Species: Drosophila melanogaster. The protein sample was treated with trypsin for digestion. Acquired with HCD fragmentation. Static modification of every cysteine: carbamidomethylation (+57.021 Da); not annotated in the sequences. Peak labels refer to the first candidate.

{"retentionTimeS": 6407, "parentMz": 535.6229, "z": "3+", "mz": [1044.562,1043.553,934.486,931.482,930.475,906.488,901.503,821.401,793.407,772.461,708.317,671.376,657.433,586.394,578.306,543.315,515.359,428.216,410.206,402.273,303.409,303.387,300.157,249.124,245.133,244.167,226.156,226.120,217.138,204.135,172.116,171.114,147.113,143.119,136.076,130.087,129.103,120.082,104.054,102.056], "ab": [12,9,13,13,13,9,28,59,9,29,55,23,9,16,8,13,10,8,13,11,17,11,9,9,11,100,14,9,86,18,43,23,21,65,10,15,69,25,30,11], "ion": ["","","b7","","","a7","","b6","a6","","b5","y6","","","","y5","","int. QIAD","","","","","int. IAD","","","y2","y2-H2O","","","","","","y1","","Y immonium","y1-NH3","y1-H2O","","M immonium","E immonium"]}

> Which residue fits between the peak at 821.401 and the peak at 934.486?
The gap comes to 113.085. The residue that fits is leucine or isoleucine (L/I), residue mass 113.084.

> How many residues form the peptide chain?
It contains 13 residues.

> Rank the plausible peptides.
QRMYELIQIADPK
Probability: 0.99

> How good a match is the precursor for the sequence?
Expected m/z 535.6203; deviation +4.8 ppm.